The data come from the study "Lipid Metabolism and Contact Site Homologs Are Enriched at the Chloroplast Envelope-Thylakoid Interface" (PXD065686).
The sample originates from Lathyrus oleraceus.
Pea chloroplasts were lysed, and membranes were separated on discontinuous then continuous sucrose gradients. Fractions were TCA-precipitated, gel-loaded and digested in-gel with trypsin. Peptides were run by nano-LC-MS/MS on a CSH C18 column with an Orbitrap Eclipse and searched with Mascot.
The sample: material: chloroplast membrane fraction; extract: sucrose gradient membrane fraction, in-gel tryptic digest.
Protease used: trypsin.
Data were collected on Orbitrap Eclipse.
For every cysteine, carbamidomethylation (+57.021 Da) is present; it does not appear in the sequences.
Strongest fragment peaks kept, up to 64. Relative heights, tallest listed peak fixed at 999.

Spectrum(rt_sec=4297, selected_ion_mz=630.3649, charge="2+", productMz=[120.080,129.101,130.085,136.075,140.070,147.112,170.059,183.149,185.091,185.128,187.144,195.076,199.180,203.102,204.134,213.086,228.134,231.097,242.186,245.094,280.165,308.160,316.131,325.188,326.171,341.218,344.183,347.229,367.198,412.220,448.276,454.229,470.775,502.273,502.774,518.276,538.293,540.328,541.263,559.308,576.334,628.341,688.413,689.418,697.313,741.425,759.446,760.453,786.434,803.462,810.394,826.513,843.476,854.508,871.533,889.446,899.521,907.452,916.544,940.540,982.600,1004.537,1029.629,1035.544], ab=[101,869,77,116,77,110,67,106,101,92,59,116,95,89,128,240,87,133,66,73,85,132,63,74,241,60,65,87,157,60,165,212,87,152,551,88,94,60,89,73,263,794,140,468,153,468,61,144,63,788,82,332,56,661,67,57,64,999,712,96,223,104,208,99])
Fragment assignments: y1 = 147.112, y3 = 347.229, y4 = 448.276, y5 = 576.334, y6 = 689.418, y7 = 803.462, y8 = 916.544, y9 = 1029.629, b2 = 231.097, b3 = 344.183, y1-H2O = 129.101, y1-NH3 = 130.085, y2-H2O = 242.186, y5-NH3 = 559.308, y7-NH3 = 786.434, y8-NH3 = 899.521, b2-H2O = 213.086, b3-H2O = 326.171, a2 = 203.102, ILN internal = 341.218
Possible peptides:
1. ETILNIQTSLK, probability 0.99
Molecular formula: C55H98N14O19 | Monoisotopic mass: 1258.7133 Da | Bonds covered: 8 of 10 | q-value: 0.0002 | Source protein: RCK N-terminal domain-containing protein (KIW84_063574, A0A9D4W978) | Residues: 661-671
Probable second peptide in the scan: RTVVGDLLKPLNSEYGK, charge 3, m/z 630.35; its peaks: y2 = 204.134, y3 = 367.198, b6 = 628.341, y6 = 697.313, b7 = 741.425, y7 = 810.394, b8 = 854.508, y8 = 907.452, b9 = 982.600, y9 = 1035.544